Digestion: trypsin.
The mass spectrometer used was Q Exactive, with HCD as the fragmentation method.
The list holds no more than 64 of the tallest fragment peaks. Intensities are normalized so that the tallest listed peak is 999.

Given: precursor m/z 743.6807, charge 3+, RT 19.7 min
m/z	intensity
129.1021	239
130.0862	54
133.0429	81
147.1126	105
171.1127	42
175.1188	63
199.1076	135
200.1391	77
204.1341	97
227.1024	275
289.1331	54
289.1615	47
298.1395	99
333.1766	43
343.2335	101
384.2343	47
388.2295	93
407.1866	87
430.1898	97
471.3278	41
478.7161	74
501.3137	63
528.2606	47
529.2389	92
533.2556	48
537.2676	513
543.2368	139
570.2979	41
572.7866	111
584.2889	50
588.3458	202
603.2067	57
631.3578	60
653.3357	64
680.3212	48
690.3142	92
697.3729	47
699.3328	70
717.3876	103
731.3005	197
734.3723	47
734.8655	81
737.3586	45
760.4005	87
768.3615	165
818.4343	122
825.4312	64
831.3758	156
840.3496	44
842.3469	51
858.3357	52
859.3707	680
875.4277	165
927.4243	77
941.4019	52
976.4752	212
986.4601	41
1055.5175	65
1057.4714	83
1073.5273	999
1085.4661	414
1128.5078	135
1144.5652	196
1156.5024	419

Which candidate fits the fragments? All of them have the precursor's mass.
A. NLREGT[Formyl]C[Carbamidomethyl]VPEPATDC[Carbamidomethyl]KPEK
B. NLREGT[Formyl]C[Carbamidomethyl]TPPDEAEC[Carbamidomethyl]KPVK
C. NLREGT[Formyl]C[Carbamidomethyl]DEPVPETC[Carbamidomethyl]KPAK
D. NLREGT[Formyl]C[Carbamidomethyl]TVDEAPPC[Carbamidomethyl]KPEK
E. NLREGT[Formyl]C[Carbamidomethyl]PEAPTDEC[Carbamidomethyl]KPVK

Candidate E. Matched b and y fragment ions: 7 for A, 12 for B, 6 for C, 8 for D and 19 for E.

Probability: 0.90
Labelled peaks: y1 +K 147.1126, y3 +PV 343.2335, y4 +K 471.3278, y5 +C[Carbamidomethyl] 631.3578, y6 +E 760.4005, y7 +D 875.4277, y8 +T 976.4752, y9 +P 1073.5273, y9 2+ 537.2676, y10 +A 1144.5652, y10 2+ 572.7866, b3 +NLR 384.2343, b5 +EG 570.2979, b7 +T[Formyl]C[Carbamidomethyl] 859.3707, b7 2+ 430.1898, b8 2+ +P 478.7161, b9 +E 1085.4661, b9 2+ 543.2368, b10 +A 1156.5024, y1-H2O 129.1021, y1-NH3 130.0862, y9-H2O 1055.5175, y9-H2O 2+ 528.2606, b7-NH3 842.3469, a2 200.1391, a7 831.3758, a9 1057.4714, a10 1128.5078, internal PT-CO 171.1127, internal PT 199.1076, internal PE 227.1024, internal C[Carbamidomethyl]K 289.1331, internal PEA 298.1395, internal PTDEC[Carbamidomethyl] 603.2067, internal PTDEC[Carbamidomethyl]K 731.3005, Imm-C(cam) 133.0429